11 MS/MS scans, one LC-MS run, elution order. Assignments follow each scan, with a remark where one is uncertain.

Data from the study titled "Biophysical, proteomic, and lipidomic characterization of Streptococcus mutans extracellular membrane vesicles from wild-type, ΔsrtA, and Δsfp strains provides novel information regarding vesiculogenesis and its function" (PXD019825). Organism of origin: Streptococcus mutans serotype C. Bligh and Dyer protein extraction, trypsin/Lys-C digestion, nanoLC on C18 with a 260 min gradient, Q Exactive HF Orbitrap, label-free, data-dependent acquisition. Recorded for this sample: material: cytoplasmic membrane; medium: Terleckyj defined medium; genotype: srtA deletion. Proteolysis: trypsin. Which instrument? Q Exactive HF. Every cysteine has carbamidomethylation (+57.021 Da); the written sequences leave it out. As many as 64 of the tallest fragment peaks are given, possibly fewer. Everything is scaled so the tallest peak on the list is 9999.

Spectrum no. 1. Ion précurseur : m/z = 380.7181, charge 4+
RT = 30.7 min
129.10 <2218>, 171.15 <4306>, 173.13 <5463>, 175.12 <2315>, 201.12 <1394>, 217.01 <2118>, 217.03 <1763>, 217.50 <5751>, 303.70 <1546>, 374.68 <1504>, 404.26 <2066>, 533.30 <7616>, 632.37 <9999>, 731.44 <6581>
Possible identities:
1) MDKTITVVVETKR, good, 90%
Precursor error: -0.4 ppm
Bonds covered: 5 of 12
Species: Streptococcus mutans
Peak identities: 632.37 [y5], 533.30 [y4], 731.44 [y6], 173.13 [int(TV-CO)], 175.12 [y1], 404.26 [y3], 201.12 [int(TV)]

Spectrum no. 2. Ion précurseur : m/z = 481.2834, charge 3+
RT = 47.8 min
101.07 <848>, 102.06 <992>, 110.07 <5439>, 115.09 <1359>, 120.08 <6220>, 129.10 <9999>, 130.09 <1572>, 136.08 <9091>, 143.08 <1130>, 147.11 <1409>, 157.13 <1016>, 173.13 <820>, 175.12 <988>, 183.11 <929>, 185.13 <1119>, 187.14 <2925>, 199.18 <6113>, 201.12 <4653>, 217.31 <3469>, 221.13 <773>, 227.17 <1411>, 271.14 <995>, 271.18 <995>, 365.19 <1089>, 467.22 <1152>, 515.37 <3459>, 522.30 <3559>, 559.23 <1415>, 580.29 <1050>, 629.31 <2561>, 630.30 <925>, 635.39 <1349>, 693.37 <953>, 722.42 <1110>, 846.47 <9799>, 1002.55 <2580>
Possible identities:
1) ILAAAGVSEDIRVK, good, 90%
Precursor error: -1.1 ppm
Bonds covered: 5 of 13
Species: Streptococcus mutans
Peak identities: 129.10 [y1-H2O], 846.47 [y7], 199.18 [a2], 515.37 [y4], 1002.55 [y9], 130.09 [y1-NH3], 227.17 [b2], 147.11 [y1], 271.14 [int(AAAG)], 102.06 [E immonium]
Looks chimeric with: HYGSNYSIAYLR [z=3] - 175.12 [y1], 522.30 [y4], 559.23 [b5], 635.39 [y5], 722.42 [y6]

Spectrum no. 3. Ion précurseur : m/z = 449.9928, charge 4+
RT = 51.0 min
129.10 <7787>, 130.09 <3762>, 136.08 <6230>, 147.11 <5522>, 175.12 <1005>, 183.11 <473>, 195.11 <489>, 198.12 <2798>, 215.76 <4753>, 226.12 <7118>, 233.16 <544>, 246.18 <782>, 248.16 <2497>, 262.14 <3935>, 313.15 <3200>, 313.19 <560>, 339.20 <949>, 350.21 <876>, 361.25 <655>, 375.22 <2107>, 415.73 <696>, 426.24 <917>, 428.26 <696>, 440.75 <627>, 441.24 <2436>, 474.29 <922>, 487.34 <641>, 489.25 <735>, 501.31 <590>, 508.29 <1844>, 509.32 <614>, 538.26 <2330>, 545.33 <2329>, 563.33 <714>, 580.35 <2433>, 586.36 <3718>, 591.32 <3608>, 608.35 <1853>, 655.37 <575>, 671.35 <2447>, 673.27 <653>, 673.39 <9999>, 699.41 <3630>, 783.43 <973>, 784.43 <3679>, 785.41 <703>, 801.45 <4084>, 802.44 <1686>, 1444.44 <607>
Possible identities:
1) RISAYKEEFQAVIDK, firm, 99%
Precursor error: -2.6 ppm
Bonds covered: 9 of 14
Peak identities: 673.39 [y6], 129.10 [y1-H2O], 136.08 [Y immonium], 147.11 [y1], 262.14 [y2], 130.09 [y1-NH3], 591.32 [b5], 545.33 [y5], 375.22 [y3], 802.44 [y7-H2O], 474.29 [y4], 489.25 [b8²⁺], 563.33 [a5], 428.26 [b4], 415.73 [b7-H2O²⁺], 655.37 [y6-H2O]

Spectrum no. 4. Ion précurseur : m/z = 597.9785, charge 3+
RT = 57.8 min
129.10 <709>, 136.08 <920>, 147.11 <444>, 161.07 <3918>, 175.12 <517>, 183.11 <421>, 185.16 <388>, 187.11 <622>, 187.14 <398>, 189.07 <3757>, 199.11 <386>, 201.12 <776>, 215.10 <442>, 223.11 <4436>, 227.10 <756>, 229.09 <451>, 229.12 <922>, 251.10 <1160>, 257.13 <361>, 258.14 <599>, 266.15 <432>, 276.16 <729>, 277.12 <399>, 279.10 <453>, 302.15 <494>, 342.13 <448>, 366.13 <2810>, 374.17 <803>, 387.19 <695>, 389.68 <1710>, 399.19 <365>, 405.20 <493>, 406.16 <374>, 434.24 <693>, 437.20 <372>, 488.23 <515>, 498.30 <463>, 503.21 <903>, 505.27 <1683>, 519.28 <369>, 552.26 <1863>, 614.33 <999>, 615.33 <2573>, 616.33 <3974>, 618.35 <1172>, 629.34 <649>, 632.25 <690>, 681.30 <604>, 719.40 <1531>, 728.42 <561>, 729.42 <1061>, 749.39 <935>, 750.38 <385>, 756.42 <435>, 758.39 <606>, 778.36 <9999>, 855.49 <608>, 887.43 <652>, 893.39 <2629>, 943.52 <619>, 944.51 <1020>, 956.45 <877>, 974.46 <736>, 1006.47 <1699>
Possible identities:
1) RVLEMEESVTLATSAR, good, 90%
Precursor error: -3.3 ppm
Bonds covered: 10 of 15
Species: Streptococcus mutans
Peak identities: 505.27 [y5], 719.40 [y7], 618.35 [y6], 956.45 [b8-H2O], 974.46 [b8], 434.24 [y4], 887.43 [b7], 629.34 [b5], 758.39 [b6], 175.12 [y1], 498.30 [b4]

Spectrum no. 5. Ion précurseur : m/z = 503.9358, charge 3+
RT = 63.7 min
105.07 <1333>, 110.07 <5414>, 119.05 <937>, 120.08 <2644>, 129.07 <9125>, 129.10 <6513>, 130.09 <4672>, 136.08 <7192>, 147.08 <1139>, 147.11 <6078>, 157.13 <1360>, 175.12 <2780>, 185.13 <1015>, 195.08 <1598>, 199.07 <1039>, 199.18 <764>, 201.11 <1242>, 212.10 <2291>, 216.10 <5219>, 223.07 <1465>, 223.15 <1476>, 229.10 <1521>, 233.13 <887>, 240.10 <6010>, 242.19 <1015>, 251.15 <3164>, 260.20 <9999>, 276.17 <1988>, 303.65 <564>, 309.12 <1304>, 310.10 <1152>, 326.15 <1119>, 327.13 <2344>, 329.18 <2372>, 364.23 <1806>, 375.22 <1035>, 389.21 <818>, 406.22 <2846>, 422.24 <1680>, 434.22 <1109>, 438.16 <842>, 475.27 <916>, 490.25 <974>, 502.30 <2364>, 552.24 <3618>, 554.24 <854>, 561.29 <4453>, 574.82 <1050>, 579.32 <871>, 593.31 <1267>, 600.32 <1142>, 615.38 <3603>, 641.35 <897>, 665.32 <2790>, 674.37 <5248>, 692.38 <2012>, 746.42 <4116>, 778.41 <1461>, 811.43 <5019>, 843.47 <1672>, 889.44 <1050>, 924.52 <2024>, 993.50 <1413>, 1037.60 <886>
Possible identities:
1) EQSQLIHLADDLK, firm, 99%
Precursor error: +1.4 ppm
Bonds covered: 9 of 12
Species: Streptococcus mutans
Peak identities: 260.20 [y2], 129.10 [y1-H2O], 147.11 [y1], 240.10 [b2-H2O], 110.07 [H immonium], 674.37 [y6], 811.43 [y7], 130.09 [y1-NH3], 561.29 [y5], 406.22 [y7²⁺], 329.18 [y6-NH3²⁺], 327.13 [b3-H2O], 924.52 [y8], 364.23 [int(LIH)], 574.82 [y10-NH3²⁺], 375.22 [y3], 242.19 [y2-H2O], 490.25 [y4], 1037.60 [y9]

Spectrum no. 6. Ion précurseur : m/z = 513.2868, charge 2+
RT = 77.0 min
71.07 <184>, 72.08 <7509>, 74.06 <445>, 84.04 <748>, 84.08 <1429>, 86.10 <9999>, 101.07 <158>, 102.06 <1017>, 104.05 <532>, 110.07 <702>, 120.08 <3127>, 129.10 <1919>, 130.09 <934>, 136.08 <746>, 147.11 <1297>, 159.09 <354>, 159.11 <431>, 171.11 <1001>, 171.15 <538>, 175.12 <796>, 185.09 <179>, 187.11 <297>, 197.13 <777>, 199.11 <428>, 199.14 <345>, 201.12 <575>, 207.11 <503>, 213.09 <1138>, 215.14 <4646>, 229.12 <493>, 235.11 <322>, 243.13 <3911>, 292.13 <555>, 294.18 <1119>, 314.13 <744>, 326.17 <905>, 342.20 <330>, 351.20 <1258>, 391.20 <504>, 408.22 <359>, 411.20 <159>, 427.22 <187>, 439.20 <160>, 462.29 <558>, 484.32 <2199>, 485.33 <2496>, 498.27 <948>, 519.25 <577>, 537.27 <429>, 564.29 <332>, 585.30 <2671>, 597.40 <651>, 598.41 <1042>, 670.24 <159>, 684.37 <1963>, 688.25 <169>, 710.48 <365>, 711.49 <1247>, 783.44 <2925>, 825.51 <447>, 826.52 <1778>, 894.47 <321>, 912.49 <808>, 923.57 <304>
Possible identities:
1) LEVVSFGFK, firm, 99%
Precursor error: -0.3 ppm
Bonds covered: 8 of 8
Species: Streptococcus mutans
Peak identities: 86.10 [L/I immonium], 72.08 [V immonium], 215.14 [a2], 243.13 [b2], 120.08 [F immonium], 783.44 [y7], 585.30 [y5], 684.37 [y6], 129.10 [y1-H2O], 84.08 [K-NH3 immonium], 147.11 [y1], 351.20 [y3], 294.18 [y2], 102.06 [E immonium], 498.27 [y4], 130.09 [y1-NH3], 912.49 [y8], 84.04 [E-H2O immonium], 201.12 [int(EV-CO)], 292.13 [int(SFG)], 171.15 [int(VV-CO)], 391.20 [int(VSFG)], 207.11 [int(SF-CO)], 229.12 [int(EV)], 159.11 [int(VS-CO)], 199.14 [int(VV)], 342.20 [b3], 235.11 [int(SF)], 894.47 [y8-H2O], 187.11 [int(VS)], 439.20 [int(SFGF)]
Looks chimeric with: TPDLLPVLR [z=2] - 175.12 [y1], 199.11 [b2], 314.13 [b3], 427.22 [b4], 484.32 [y4], 597.40 [y5], 825.51 [y7]

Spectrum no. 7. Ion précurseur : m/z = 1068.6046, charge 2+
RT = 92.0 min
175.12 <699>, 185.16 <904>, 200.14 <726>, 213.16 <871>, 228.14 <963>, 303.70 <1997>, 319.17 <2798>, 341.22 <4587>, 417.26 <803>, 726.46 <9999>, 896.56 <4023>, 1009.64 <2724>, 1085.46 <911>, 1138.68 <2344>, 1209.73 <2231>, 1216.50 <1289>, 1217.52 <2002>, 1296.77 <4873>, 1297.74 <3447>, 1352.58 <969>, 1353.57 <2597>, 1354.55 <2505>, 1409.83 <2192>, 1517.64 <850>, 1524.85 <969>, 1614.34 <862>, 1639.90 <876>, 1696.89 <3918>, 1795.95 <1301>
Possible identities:
1) LVQVGDDISAELGIPIVNKR, firm, 99%
Precursor error: -0.2 ppm
Bonds covered: 14 of 19
Species: Streptococcus mutans
Peak identities: 726.46 [y6], 1296.77 [y12], 341.22 [b3], 896.56 [y8], 1696.89 [y16], 1009.64 [y9], 1138.68 [y10], 1209.73 [y11], 1409.83 [y13], 1524.85 [y14], 228.14 [int(VQ)], 185.16 [a2], 1639.90 [y15], 213.16 [b2], 417.26 [y3], 200.14 [int(VQ-CO)], 175.12 [y1]

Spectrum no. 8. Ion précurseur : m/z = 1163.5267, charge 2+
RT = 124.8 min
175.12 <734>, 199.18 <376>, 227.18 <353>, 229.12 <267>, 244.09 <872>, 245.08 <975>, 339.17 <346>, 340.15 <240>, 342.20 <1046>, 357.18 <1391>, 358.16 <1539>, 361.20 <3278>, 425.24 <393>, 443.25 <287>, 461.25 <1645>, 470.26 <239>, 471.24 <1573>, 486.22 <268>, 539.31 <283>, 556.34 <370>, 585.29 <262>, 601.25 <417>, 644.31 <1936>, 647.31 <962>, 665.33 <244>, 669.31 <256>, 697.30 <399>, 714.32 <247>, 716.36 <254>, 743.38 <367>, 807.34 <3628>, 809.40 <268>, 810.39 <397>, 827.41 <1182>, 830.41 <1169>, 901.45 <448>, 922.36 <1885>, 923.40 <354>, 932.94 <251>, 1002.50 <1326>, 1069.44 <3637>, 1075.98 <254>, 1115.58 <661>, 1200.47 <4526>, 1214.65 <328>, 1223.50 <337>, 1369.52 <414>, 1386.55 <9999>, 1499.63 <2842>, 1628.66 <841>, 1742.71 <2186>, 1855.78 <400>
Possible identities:
1) LLDELNEIWMFDCGEGTQR, firm, 99%
Precursor error: -0.7 ppm
Bonds covered: 14 of 18
Species: Streptococcus mutans
Peak identities: 1386.55 [y11], 1200.47 [y10], 1069.44 [y9], 807.34 [y7], 1499.63 [y12], 1742.71 [y14], 922.36 [y8], 461.25 [y4], 471.24 [b4], 358.16 [int(LDE)], 357.18 [int(ELN)], 827.41 [b7], 342.20 [b3], 245.08 [int(DE)], 647.31 [y6], 244.09 [int(NE)], 1628.66 [y13], 175.12 [y1], 1369.52 [y11-NH3], 810.39 [b7-NH3], 199.18 [a2], 227.18 [b2], 339.17 [int(ELN-H2O)], 443.25 [a4], 809.40 [b7-H2O], 486.22 [int(ELNE)], 229.12 [int(LD)], 340.15 [int(LDE-H2O)], 470.26 [int(LNEI)]

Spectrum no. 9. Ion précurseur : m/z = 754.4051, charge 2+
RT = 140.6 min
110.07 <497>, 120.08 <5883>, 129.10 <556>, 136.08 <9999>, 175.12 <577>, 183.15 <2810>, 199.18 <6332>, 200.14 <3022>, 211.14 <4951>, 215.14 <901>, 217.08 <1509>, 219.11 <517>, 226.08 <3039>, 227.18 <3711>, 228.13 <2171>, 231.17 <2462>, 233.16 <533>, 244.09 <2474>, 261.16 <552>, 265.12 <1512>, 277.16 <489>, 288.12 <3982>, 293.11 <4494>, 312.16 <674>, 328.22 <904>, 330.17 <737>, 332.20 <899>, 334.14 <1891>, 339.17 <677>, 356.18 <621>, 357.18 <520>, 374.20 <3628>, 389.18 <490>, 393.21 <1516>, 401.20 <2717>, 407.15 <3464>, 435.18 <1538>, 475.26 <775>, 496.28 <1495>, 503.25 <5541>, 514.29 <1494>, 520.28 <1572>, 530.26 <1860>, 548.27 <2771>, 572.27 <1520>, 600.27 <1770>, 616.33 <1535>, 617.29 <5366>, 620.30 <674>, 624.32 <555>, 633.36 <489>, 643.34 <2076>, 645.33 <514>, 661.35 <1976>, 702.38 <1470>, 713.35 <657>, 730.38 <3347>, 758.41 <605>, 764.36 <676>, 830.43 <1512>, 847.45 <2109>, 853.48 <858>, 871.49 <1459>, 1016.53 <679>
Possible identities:
1) LLTDAFPLYENLV, firm, 99%
Precursor error: -0.9 ppm
Bonds covered: 7 of 12
Species: Streptococcus mutans
Peak identities: 136.08 [Y immonium], 199.18 [a2], 120.08 [F immonium], 503.25 [int(PLYE)], 617.29 [int(PLYEN)], 288.12 [int(TDA)], 227.18 [b2], 374.20 [int(PLY)], 730.38 [int(PLYENL)], 401.20 [int(LTDA)], 231.17 [y2], 847.45 [y7], 643.34 [b6-H2O], 661.35 [b6], 334.14 [int(DAF)], 435.18 [int(TDAF)], 830.43 [y7-NH3], 496.28 [b5-H2O], 514.29 [b5], 871.49 [b8], 328.22 [b3], 853.48 [b8-H2O], 339.17 [int(ENL-H2O)], 620.30 [y5-NH3], 758.41 [b7], 357.18 [int(ENL)]

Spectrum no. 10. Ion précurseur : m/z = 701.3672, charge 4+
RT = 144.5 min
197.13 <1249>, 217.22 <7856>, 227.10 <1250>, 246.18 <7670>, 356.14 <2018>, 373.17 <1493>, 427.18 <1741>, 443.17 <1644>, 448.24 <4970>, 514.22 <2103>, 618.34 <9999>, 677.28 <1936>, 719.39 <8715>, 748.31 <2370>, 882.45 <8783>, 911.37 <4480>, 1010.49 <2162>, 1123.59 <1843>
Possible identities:
1) SPEEAYAYLTALKEIIQYTGISDVK, good, 90%
Precursor error: +0.8 ppm
Bonds covered: 12 of 24
Species: Streptococcus mutans
Peak identities: 618.34 [y6], 882.45 [y8], 719.39 [y7], 246.18 [y2], 448.24 [y4], 911.37 [b8], 748.31 [b7], 1010.49 [y9], 514.22 [b5], 356.14 [int(PEE)], 677.28 [b6], 1123.59 [y10], 427.18 [int(PEEA)], 443.17 [b4], 227.10 [int(PE)]

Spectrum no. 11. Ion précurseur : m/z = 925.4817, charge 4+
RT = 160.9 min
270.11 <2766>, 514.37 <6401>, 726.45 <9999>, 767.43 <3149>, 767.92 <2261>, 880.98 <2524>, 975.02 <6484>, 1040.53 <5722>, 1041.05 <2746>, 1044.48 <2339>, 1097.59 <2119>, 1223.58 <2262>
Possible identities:
1) FNPGDITEGLIADYLMTSNLPYLYRDPDLIIR, tentative, 60%
Peak identities: 726.45 [y6], 975.02 [y16²⁺], 514.37 [y4], 1040.53 [y17²⁺], 767.43 [y12²⁺], 270.11 [int(PGD)], 880.98 [y14²⁺], 1044.48 [b10]